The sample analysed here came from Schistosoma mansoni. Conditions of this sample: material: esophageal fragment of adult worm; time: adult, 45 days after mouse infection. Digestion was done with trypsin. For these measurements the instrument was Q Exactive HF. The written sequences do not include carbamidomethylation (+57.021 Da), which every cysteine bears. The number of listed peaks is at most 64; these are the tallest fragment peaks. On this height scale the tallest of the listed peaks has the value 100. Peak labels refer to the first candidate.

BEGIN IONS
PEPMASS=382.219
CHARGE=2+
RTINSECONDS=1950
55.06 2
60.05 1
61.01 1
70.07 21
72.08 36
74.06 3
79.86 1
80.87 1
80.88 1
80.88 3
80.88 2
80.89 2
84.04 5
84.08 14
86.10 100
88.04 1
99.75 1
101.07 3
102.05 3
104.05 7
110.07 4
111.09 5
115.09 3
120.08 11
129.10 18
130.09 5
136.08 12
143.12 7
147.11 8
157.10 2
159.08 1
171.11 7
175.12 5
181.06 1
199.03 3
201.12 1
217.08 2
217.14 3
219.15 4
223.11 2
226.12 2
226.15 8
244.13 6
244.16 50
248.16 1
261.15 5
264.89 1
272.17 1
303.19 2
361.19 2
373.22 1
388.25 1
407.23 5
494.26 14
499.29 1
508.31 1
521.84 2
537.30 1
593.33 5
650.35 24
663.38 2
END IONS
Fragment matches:
mz,ion
86.10,L/I immonium
244.16,y2
72.08,V immonium
650.35,y6
70.07,P immonium
129.10,y1-H2O
494.26,y4
84.08,K-NH3 immonium
136.08,Y immonium
147.11,y1
226.15,y2-H2O
171.11,b2
143.12,a2
244.13,internal GVS
407.23,y3
593.33,y5
130.09,y1-NH3
157.10,internal GV
226.12,internal GVS-H2O
60.05,S immonium
373.22,parent-H2O²⁺
Best candidate: LGVSYPK [near certain, 99%]
Modified residues: none; Formula: C36H58N8O10; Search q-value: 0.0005; From protein: UDP-N-acetylglucosamine diphosphorylase (A0A3Q0KF45); Measured neutral mass: 762.423 Da